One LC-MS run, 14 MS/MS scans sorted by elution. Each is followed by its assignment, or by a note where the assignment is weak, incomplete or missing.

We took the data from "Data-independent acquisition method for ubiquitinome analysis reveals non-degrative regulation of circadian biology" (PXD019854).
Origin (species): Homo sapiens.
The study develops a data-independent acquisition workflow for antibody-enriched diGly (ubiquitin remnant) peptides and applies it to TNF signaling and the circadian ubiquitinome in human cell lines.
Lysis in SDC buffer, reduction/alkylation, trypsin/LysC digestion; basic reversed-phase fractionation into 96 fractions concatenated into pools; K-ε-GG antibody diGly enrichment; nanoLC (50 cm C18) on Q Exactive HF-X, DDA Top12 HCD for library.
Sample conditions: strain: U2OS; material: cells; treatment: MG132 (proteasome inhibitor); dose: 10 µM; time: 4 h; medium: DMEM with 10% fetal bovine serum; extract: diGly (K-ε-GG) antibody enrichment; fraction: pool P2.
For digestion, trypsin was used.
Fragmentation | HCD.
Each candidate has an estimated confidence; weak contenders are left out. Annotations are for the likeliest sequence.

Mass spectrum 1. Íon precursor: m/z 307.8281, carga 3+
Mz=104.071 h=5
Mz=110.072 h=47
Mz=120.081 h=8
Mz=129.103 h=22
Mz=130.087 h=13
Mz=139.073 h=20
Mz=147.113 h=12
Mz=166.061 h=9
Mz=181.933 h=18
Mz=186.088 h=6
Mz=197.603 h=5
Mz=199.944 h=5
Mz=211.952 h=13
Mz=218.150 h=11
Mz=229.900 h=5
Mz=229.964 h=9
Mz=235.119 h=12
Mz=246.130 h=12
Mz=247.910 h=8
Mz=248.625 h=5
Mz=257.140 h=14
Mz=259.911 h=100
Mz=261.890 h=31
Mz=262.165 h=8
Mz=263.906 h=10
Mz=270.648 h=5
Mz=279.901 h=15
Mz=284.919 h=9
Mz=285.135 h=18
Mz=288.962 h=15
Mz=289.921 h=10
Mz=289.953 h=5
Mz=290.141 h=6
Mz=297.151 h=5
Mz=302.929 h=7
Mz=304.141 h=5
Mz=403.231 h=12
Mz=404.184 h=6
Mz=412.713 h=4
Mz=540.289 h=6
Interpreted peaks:
* 110.072 = imm. H
* 129.103 = y(1)-H2O
* 130.087 = y(1)-NH3
* 147.113 = y(1)
* 403.231 = y(4)
* 235.119 = b(2)
* 218.150 = y(2)
* 120.081 = imm. F
* 540.289 = y(5)
* 270.648 = y(5)++
* 412.713 = y(7)++
Ranking: {"PHFHGQAK": 0.99}
Calculated mass: 920.4617 Da; Precursor error: +0.9 ppm; Explained intensity: 28%; Backbone bonds with an ion: 6 of 7

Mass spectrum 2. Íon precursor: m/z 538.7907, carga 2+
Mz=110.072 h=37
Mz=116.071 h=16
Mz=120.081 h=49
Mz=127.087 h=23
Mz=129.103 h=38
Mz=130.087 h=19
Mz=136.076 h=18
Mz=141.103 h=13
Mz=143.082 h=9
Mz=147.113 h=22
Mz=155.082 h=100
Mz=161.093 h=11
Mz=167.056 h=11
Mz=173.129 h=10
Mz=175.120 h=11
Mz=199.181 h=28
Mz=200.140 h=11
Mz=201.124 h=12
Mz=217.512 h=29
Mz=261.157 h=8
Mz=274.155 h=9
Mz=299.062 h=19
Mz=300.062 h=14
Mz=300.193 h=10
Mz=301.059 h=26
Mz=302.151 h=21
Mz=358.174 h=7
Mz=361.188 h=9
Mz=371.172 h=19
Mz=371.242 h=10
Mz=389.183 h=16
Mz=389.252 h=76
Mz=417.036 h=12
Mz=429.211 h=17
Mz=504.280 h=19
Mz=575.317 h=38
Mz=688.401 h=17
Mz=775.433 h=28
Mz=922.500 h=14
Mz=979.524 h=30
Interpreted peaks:
* 155.082 = b(2)
* 389.252 = y(2)
* 120.081 = imm. F
* 575.317 = y(4)
* 129.103 = y(1)-H2O
* 979.524 = y(8)
* 775.433 = y(6)
* 127.087 = a(2)
* 147.113 = y(1)
* 302.151 = b(3)
* 371.172 = b(4)-H2O
* 130.087 = y(1)-NH3
* 504.280 = y(3)
* 429.211 = internal-ADK[GG]
* 688.401 = y(5)
* 389.183 = b(4)
* 922.500 = y(7)
* 201.124 = internal-SI
* 173.129 = internal-SI-CO
* 371.242 = y(2)-H2O
* 274.155 = a(3)
* 361.188 = a(4)
* 358.174 = internal-DK[GG]
Ranking: {"PGFSIADK[GG]K": 0.99}
Calculated mass: 1075.5662 Da; Precursor error: +0.6 ppm; Explained intensity: 68%; Backbone bonds with an ion: 8 of 8

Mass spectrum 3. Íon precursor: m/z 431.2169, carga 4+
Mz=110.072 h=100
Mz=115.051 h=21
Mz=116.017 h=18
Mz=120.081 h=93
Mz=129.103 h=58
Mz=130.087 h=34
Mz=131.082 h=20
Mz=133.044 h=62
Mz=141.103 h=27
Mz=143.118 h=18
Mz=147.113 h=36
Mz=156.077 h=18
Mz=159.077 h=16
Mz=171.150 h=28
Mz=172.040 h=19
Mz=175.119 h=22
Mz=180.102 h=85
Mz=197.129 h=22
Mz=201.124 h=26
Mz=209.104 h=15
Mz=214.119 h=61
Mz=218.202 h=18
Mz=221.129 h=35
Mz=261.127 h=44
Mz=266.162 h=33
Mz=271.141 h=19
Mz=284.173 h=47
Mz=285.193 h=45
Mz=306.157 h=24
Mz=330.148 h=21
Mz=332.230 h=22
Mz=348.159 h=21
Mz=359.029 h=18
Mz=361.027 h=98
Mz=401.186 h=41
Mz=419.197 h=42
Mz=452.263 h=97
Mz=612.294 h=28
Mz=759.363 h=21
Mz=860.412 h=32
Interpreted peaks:
* 110.072 = imm. H
* 452.263 = y(4)
* 120.081 = imm. F
* 133.044 = imm. C(cam)
* 129.103 = y(1)-H2O
* 284.173 = y(2)
* 261.127 = b(2)
* 419.197 = b(4)
* 401.186 = b(4)-H2O
* 147.113 = y(1)
* 130.087 = y(1)-NH3
* 266.162 = y(2)-H2O
* 860.412 = y(7)
* 612.294 = y(5)
* 201.124 = internal-IS
* 306.157 = internal-PAH
* 197.129 = b(2)-CH4SO
* 330.148 = b(3)-H2O
* 348.159 = b(3)
* 759.363 = y(6)
* 131.082 = internal-SA-CO
* 159.077 = internal-SA
* 209.104 = internal-AH
Ranking: {"LM[Oxidation]SAISK[GG]TFC[Carbamidomethyl]PAHK with an M+1 precursor": 0.90}
Calculated mass: 1719.8436 Da; Explained intensity: 62%; Backbone bonds with an ion: 9 of 13

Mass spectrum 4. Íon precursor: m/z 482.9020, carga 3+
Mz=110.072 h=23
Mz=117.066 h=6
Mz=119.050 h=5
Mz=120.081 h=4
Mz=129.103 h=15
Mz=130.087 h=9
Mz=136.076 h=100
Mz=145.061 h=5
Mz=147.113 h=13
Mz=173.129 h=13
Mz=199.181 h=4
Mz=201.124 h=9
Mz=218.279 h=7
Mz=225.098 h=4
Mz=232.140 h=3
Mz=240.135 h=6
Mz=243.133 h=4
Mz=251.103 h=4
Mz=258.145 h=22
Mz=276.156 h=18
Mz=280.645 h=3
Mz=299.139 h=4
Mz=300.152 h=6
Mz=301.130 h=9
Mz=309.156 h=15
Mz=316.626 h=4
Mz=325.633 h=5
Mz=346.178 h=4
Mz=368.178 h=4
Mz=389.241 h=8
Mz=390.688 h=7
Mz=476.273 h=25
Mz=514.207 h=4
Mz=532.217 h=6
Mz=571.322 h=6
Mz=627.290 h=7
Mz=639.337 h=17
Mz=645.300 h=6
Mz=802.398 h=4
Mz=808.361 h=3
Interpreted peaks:
* 136.076 = imm. Y
* 476.273 = y(4)
* 110.072 = imm. H
* 258.145 = y(2)-H2O
* 276.156 = y(2)
* 639.337 = y(5)
* 129.103 = y(1)-H2O
* 147.113 = y(1)
* 173.129 = internal-SL-CO
* 301.130 = internal-YH
* 201.124 = internal-SL
* 130.087 = y(1)-NH3
* 389.241 = y(3)
* 627.290 = b(6)-H2O
* 117.066 = a(2)
* 645.300 = b(6)
* 532.217 = b(5)
* 145.061 = b(2)
* 251.103 = internal-SY
* 243.133 = internal-IE
* 514.207 = b(5)-H2O
* 225.098 = internal-HS
* 802.398 = y(6)
* 808.361 = b(7)
Ranking: {"GSYHSLYYSIEK": 0.99}
Calculated mass: 1445.6827 Da; Precursor error: +1.0 ppm; Explained intensity: 79%; Backbone bonds with an ion: 8 of 11

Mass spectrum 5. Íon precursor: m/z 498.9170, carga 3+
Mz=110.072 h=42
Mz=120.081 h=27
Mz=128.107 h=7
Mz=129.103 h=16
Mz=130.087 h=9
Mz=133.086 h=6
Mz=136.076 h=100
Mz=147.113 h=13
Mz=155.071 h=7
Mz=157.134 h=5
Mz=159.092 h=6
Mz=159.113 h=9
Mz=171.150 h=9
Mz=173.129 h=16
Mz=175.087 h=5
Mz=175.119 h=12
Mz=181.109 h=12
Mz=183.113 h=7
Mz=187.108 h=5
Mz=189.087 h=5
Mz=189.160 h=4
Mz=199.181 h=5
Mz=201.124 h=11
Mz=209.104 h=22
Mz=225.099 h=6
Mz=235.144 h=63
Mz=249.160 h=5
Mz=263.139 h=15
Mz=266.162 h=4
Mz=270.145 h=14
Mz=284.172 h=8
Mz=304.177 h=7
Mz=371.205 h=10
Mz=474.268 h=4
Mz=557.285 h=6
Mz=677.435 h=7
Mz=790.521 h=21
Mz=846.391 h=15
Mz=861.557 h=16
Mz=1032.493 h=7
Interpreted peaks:
* 136.076 = imm. Y
* 235.144 = a(2)
* 110.072 = imm. H
* 129.103 = y(1)-H2O
* 173.129 = internal-VT-CO
* 263.139 = b(2)
* 846.391 = y(6)
* 147.113 = y(1)
* 201.124 = internal-VT
* 371.205 = y(3)
* 159.113 = internal-SV-CO
* 130.087 = y(1)-NH3
* 284.172 = y(2)
* 1032.493 = y(8)
* 183.113 = internal-VT-H2O
* 557.285 = y(4)
* 225.099 = internal-SH
* 159.092 = imm. W
* 187.108 = internal-SV
* 189.087 = internal-TS
* 266.162 = y(2)-H2O
Ranking: {"YVVTSVSW[Oxidation]WSHK": 0.70}

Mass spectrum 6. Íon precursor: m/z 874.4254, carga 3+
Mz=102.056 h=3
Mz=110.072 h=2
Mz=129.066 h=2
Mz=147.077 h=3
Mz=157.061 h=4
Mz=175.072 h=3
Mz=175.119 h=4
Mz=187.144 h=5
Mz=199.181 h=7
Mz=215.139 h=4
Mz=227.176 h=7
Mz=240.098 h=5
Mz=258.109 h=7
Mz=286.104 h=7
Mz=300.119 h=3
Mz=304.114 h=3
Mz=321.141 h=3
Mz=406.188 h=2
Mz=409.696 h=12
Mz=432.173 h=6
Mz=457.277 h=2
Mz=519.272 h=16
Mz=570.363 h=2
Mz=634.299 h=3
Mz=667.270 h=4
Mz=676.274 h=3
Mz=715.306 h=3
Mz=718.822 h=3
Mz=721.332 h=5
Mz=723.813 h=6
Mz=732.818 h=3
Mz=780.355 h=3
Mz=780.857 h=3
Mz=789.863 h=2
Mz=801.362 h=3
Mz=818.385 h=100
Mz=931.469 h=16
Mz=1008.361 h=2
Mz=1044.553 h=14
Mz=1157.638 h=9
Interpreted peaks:
* 818.385 = y(7)
* 931.469 = y(8)
* 519.272 = y(4)
* 1044.553 = y(9)
* 409.696 = y(7)++
* 1157.638 = y(10)
* 286.104 = b(3)-H2O
* 227.176 = internal-II
* 199.181 = internal-II-CO
* 258.109 = internal-EQ
* 432.173 = b(4)
* 723.813 = b(12)-H2O++
* 187.144 = internal-TI-CO
* 721.332 = y(6)
* 240.098 = internal-EQ-H2O
* 175.119 = y(1)
* 215.139 = internal-TI
* 157.061 = b(2)-H2O
* 667.270 = b(11)-H2O++
* 300.119 = internal-PSD
* 102.056 = imm. E
* 634.299 = y(5)
* 304.114 = b(3)
* 801.362 = y(7)-NH3
* 732.818 = b(12)++
* 147.077 = a(2)
* 175.072 = b(2)
* 780.857 = b(13)-H2O++ M+1
* 676.274 = b(11)++
* 780.355 = b(13)-H2O++
* 406.188 = y(3)
* 570.363 = internal-K[GG]TII
* 1008.361 = b(9)
* 457.277 = internal-K[GG]TI
Ranking: {"SSEQN[Deamidated]GM[Oxidation]EQK[GG]TIILIPSDLAC[Carbamidomethyl]R": 0.85, "SSEQNGM[Oxidation]EQ[Deamidated]K[GG]TIILIPSDLAC[Carbamidomethyl]R": 0.05}
Calculated mass: 2620.2473 Da; Precursor error: +2.7 ppm; Explained intensity: 94%; Backbone bonds with an ion: 14 of 21

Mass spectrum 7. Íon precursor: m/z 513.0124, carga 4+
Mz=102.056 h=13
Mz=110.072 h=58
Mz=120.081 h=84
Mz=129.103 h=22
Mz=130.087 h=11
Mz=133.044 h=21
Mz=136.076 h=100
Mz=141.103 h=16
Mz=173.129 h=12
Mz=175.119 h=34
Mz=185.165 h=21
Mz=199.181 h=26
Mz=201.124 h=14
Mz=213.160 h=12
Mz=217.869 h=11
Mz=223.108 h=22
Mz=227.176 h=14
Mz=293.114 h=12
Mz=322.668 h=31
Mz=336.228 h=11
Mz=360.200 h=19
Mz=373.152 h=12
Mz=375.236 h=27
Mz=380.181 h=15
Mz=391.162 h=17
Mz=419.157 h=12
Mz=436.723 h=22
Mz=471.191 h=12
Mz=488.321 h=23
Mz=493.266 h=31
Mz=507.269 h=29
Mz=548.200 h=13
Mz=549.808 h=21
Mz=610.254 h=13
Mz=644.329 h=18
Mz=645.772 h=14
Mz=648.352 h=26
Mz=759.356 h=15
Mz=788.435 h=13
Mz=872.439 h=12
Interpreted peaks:
* 136.076 = imm. Y
* 120.081 = imm. F
* 110.072 = imm. H
* 175.119 = y(1)
* 493.266 = y(8)++
* 322.668 = y(5)++
* 507.269 = y(4)
* 199.181 = internal-IL-CO
* 436.723 = y(7)++
* 549.808 = y(9)++
* 360.200 = y(3)
* 644.329 = y(5)
* 759.356 = y(6)
* 380.181 = y(6)++
* 227.176 = internal-IL
* 102.056 = a(1)
* 548.200 = b(5)-H2O
* 419.157 = b(4)-H2O
* 872.439 = y(7)
* 293.114 = internal-YE
Ranking: {"EGSYEAAK[GG]ILLDHFANR with an M+1 precursor": 0.50, "EGSYEAAK[GG]LLLDHFANR with an M+1 precursor": 0.50}
I/L variants: identical fragment masses.

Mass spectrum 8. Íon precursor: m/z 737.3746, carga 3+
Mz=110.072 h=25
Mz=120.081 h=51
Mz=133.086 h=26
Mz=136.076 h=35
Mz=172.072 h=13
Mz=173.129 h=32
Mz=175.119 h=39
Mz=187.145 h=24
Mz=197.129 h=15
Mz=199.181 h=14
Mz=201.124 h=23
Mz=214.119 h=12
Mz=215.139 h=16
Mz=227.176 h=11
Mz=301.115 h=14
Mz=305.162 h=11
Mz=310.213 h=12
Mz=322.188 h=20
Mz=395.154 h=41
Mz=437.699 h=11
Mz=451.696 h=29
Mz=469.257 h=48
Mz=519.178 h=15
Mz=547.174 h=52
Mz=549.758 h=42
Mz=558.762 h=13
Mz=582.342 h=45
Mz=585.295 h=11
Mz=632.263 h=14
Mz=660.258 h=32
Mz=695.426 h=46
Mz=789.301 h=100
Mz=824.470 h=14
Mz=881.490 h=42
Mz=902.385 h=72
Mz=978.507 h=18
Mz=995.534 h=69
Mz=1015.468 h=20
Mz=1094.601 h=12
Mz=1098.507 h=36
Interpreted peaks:
* 789.301 = b(6)
* 902.385 = b(7)
* 995.534 = y(8)
* 547.174 = b(4)
* 120.081 = imm. F
* 469.257 = y(3)
* 695.426 = y(5)
* 582.342 = y(4)
* 549.758 = b(9)-H2O++
* 881.490 = y(7)
* 395.154 = b(6)++
* 175.119 = y(1)
* 1098.507 = b(9)-H2O
* 660.258 = b(5)
* 173.129 = internal-TV-CO
* 451.696 = b(7)++
* 110.072 = imm. H
* 187.145 = internal-LT-CO
* 201.124 = internal-TV
* 322.188 = y(2)
* 1015.468 = b(8)
* 978.507 = y(8)-NH3
* 215.139 = internal-LT
* 197.129 = internal-LT-H2O
* 519.178 = a(4)
* 824.470 = y(6)
* 632.263 = a(5)
* 301.115 = internal-NGE
* 199.181 = internal-IL-CO
* 172.072 = internal-NG
* 558.762 = b(9)++
* 214.119 = internal-VN
* 1094.601 = y(9)
* 227.176 = internal-IL
* 305.162 = y(2)-NH3
Ranking: {"C[Pyro-carbamidomethyl]HEHIEILTVNGELLFFR": 0.70}

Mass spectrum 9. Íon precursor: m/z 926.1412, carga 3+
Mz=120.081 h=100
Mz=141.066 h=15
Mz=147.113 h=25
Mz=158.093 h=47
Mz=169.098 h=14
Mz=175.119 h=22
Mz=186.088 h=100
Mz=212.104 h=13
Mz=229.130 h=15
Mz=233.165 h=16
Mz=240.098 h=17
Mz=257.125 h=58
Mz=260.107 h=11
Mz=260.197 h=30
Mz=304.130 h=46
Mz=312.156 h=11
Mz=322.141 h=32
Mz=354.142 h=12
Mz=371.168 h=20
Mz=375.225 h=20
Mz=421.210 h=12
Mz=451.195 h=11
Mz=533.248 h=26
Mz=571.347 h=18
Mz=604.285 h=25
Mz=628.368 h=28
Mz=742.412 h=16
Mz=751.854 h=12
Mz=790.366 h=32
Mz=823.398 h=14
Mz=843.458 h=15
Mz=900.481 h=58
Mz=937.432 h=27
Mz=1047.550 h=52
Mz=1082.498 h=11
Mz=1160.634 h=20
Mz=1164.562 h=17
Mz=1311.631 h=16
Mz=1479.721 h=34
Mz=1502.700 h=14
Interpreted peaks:
* 120.081 = imm. F
* 900.481 = y(9)
* 1047.550 = y(10)
* 304.130 = b(3)-H2O
* 322.141 = b(3)
* 260.197 = y(2)
* 628.368 = y(6)
* 147.113 = y(1)
* 1160.634 = y(11)
* 375.225 = y(3)
* 571.347 = y(5)
* 742.412 = y(7)
* 843.458 = y(8)
* 1502.700 = b(14)
* 751.854 = b(14)++
* 421.210 = b(4)
* 260.107 = internal-VC[Carbamidomethyl]
* 312.156 = internal-PVD
Ranking: {"SSFVC[Carbamidomethyl]VLLSHGEEGIIFGTNGPVDLK with an M+1 precursor": 0.99}
Calculated mass: 2774.3949 Da; Explained intensity: 48%; Backbone bonds with an ion: 13 of 25

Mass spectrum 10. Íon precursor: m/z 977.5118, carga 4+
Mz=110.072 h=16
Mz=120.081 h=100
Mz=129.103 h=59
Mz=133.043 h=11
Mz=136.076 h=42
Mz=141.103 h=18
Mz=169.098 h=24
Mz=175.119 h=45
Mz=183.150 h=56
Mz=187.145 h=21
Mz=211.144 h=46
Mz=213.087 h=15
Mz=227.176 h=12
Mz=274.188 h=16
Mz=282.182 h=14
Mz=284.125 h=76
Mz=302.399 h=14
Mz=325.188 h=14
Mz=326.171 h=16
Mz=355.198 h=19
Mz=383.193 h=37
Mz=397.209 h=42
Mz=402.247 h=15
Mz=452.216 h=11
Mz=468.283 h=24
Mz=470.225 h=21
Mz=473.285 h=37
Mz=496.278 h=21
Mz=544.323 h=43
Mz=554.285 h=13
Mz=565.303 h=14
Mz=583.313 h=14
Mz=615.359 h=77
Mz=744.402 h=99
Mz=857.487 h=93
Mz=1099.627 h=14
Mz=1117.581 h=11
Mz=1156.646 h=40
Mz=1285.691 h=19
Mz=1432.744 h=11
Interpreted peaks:
* 120.081 = imm. F
* 744.402 = y(7)
* 857.487 = y(8)
* 615.359 = y(6)
* 284.125 = internal-PAD
* 183.150 = a(2)
* 211.144 = b(2)
* 175.119 = y(1)
* 544.323 = y(5)
* 136.076 = imm. Y
* 397.209 = b(4)
* 1156.646 = y(10)
* 473.285 = y(4)
* 383.193 = internal-PADV
* 468.283 = a(5)
* 169.098 = internal-PA
* 470.225 = internal-PADVS
* 496.278 = b(5)
* 1285.691 = y(11)
* 141.103 = internal-PA-CO
* 274.188 = y(2)
* 326.171 = internal-PDL
* 402.247 = y(3)
* 213.087 = internal-PD
* 1099.627 = y(9)
* 583.313 = b(6)
* 565.303 = b(6)-H2O
* 325.188 = internal-PIN
* 282.182 = b(3)
* 554.285 = internal-PDLLD
* 227.176 = internal-LL
* 1117.581 = y(19)++
* 133.043 = imm. C(cam)
Ranking: {"LPADVSPINYSLC[Carbamidomethyl]LKPDLLDFTFEGK[GG]LEAAAQVR with an M+2 precursor": 0.95}
Calculated mass: 3904.0081 Da; Explained intensity: 88%; Backbone bonds with an ion: 17 of 33

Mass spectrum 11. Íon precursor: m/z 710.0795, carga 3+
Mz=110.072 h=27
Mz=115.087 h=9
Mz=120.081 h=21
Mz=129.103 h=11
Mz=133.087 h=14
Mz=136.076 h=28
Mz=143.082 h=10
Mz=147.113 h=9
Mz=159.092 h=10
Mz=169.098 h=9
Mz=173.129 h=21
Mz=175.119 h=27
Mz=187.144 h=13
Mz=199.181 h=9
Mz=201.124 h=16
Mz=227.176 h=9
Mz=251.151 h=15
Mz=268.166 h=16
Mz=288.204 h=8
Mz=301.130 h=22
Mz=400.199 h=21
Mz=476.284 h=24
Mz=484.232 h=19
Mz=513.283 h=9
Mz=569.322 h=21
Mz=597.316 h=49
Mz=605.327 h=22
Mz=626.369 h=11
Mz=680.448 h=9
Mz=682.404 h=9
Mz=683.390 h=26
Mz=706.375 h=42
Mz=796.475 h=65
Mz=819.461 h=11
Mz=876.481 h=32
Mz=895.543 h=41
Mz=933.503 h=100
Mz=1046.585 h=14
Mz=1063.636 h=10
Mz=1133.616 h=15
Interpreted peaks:
* 933.503 = y(9)
* 796.475 = b(7)
* 706.375 = y(6)
* 895.543 = b(8)
* 876.481 = y(8)
* 136.076 = imm. Y
* 110.072 = imm. H
* 175.119 = y(1)
* 683.390 = b(6)
* 476.284 = y(4)
* 301.130 = b(2)
* 605.327 = y(5)
* 400.199 = b(3)
* 173.129 = internal-SL-CO
* 201.124 = internal-SL
* 1133.616 = y(11)
* 1046.585 = y(10)
* 626.369 = b(5)
* 819.461 = y(7)
* 1063.636 = b(10)-H2O
* 199.181 = internal-LL-CO
* 513.283 = b(4)
* 227.176 = internal-LL
* 288.204 = y(2)
Ranking: {"YHVLLGLVVSLGGLTESTIR with an M+1 precursor": 0.99}
Calculated mass: 2126.2099 Da; Explained intensity: 72%; Backbone bonds with an ion: 17 of 19

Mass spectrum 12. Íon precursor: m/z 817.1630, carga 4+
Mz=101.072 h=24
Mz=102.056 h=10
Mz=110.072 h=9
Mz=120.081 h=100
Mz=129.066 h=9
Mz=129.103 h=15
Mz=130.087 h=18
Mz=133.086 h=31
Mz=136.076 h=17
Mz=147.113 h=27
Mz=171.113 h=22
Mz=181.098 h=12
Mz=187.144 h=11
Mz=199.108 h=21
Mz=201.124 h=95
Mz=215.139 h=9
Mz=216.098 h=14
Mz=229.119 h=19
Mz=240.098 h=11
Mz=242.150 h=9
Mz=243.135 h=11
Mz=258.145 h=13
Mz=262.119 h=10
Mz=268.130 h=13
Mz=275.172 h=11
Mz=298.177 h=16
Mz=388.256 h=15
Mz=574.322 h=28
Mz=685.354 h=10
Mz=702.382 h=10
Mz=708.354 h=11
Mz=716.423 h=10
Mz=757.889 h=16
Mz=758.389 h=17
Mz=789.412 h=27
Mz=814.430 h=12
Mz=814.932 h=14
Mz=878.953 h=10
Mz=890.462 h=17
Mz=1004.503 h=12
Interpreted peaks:
* 120.081 = imm. F
* 201.124 = a(2)
* 574.322 = y(5)
* 147.113 = y(1)
* 789.412 = y(7)
* 101.072 = imm. Q
* 171.113 = internal-PT-CO
* 199.108 = internal-PT
* 229.119 = b(2)
* 130.087 = y(1)-NH3
* 890.462 = y(8)
* 298.177 = a(3)
* 388.256 = y(3)
* 129.103 = y(1)-H2O
* 216.098 = internal-NT
* 258.145 = y(2)-NH3
* 1004.503 = y(9)
* 181.098 = internal-PT-H2O
* 275.172 = y(2)
* 243.135 = internal-EI
* 702.382 = y(6)
* 102.056 = imm. E
* 262.119 = internal-FN
* 685.354 = y(6)-NH3
* 242.150 = internal-LQ
* 110.072 = imm. H
* 215.139 = internal-EI-CO
Ranking: {"DLPTSFVK[GG]EIHDFVLEQFNTSQGELQK with an M+2 precursor": 0.90}
Calculated mass: 3262.6146 Da; Explained intensity: 76%; Backbone bonds with an ion: 9 of 26

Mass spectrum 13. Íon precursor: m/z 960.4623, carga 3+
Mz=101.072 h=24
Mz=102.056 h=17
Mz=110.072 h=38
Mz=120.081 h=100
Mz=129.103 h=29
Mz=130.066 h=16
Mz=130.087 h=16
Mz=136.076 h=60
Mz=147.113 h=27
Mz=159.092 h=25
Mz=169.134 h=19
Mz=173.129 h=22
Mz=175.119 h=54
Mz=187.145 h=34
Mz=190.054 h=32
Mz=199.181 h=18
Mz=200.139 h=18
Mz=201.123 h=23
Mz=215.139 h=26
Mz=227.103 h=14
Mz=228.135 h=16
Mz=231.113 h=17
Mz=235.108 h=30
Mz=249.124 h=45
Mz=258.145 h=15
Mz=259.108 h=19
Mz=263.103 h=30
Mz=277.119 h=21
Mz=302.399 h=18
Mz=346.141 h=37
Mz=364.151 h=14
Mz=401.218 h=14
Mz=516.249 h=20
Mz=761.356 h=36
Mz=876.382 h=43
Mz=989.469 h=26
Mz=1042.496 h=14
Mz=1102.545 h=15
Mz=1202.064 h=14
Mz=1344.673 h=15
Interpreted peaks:
* 120.081 = imm. F
* 175.119 = y(1)
* 249.124 = a(2)
* 876.382 = y(7)
* 110.072 = imm. H
* 346.141 = b(3)-H2O
* 761.356 = y(6)
* 235.108 = internal-FS
* 989.469 = y(8)
* 159.092 = imm. W
* 101.072 = imm. Q
* 201.123 = internal-SL
* 173.129 = internal-SL-CO
* 277.119 = b(2)
* 516.249 = b(5)-H2O
* 259.108 = b(2)-H2O
* 102.056 = a(1)
* 1102.545 = y(9)
* 258.145 = internal-SLG
* 1344.673 = y(11)
* 364.151 = b(3)
Ranking: {"EFSLGM[Oxidation]WSC[Carbamidomethyl]LHAVLELIDSQQQDR with an M+1 precursor": 0.70, "EFSLGMW[Oxidation]SC[Carbamidomethyl]LHAVLELIDSQQQDR with an M+1 precursor": 0.15}
The site of the modification is ambiguous.

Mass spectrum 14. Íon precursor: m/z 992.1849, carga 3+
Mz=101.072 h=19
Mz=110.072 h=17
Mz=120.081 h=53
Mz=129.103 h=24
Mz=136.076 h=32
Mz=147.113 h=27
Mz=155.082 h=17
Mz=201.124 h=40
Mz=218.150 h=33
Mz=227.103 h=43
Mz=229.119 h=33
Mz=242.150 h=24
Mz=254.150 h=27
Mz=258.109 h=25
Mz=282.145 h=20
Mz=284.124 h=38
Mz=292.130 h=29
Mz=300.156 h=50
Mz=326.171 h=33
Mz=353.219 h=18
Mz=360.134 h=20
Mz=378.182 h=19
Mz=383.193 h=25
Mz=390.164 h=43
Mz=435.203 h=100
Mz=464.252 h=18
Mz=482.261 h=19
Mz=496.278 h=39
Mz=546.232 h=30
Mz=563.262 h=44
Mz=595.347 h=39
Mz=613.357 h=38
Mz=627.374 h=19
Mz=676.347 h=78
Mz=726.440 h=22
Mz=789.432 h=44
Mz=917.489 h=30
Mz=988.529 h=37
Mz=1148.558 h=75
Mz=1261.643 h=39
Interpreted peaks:
* 435.203 = y(4)
* 676.347 = y(6)
* 1148.558 = y(10)
* 300.156 = b(3)
* 789.432 = y(7)
* 563.262 = y(5)
* 227.103 = internal-PE
* 201.124 = a(2)
* 595.347 = b(6)-H2O
* 1261.643 = y(11)
* 284.124 = internal-EGP
* 613.357 = b(6)
* 988.529 = y(9)
* 326.171 = internal-PEV
* 229.119 = b(2)
* 218.150 = y(2)
* 136.076 = imm. Y
* 546.232 = y(5)-NH3
* 917.489 = y(8)
* 292.130 = internal-YQ
* 147.113 = y(1)
* 383.193 = internal-GPEV
* 258.109 = internal-AEG
* 242.150 = internal-QL
* 129.103 = y(1)-H2O
* 726.440 = b(7)
* 360.134 = internal-C[Carbamidomethyl]AQ
* 282.145 = b(3)-H2O
* 378.182 = y(3)
* 482.261 = b(5)-H2O
* 101.072 = imm. Q
* 155.082 = internal-GP
Ranking: {"EVAVTLIYQLAEGPEVIC[Carbamidomethyl]AQILQGC[Carbamidomethyl]AK with an M+1 precursor": 0.80, "EVAVTLIYQ[Deamidated]LAEGPEVIC[Carbamidomethyl]AQILQGC[Carbamidomethyl]AK": 0.15}
Either deamidation, or the instrument picked a heavier isotope.